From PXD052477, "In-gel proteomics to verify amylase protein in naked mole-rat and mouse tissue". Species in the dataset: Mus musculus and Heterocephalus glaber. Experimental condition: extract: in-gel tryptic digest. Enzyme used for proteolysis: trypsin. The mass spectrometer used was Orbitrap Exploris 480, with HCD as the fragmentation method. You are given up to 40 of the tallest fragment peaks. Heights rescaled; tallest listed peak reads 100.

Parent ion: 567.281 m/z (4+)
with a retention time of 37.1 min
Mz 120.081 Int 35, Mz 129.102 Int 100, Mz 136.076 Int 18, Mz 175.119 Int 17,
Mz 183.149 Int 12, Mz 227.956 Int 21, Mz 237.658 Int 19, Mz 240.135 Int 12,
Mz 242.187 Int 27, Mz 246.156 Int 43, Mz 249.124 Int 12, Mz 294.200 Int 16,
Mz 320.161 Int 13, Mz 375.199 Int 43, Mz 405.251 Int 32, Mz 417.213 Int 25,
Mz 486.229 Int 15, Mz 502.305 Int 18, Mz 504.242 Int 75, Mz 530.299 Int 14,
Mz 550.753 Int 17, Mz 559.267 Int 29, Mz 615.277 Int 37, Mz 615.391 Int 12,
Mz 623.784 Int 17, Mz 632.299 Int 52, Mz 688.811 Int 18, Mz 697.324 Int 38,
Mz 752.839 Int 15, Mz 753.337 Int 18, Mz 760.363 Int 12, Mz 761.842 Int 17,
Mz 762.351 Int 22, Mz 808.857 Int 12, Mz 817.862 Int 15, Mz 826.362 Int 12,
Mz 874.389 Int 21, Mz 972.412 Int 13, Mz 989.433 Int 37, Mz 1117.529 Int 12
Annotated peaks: 120.081 [imm. F] | 136.076 [imm. Y] | 175.119 [y1] | 242.187 [b2] | 246.156 [y2] | 375.199 [y3] | 405.251 [b3] | 486.229 [y4-H2O] | 502.305 [b4] | 504.242 [y4] | 550.753 [y9-NH3(2+)] | 559.267 [y9(2+)] | 615.277 [y5-NH3] | 615.391 [b5] | 623.784 [y10(2+)] | 632.299 [y5] | 688.811 [y11-NH3(2+)] | 697.324 [y11(2+)] | 752.839 [y12-H2O(2+)] | 753.337 [y12-NH3(2+)] | 760.363 [y6] | 761.842 [y12(2+)] | 817.862 [y13-NH3(2+)] | 826.362 [y13(2+)] | 874.389 [y7] | 972.412 [y8-NH3] | 989.433 [y8] | 1117.529 [y9]
Peptide: LKYPLEEFEKDNQQEEAR
Est. probability: 0.99
Calculated mass: 2265.0913 Da
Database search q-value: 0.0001
Measured neutral mass: 2265.095 Da
Order taken from the database: L1-K2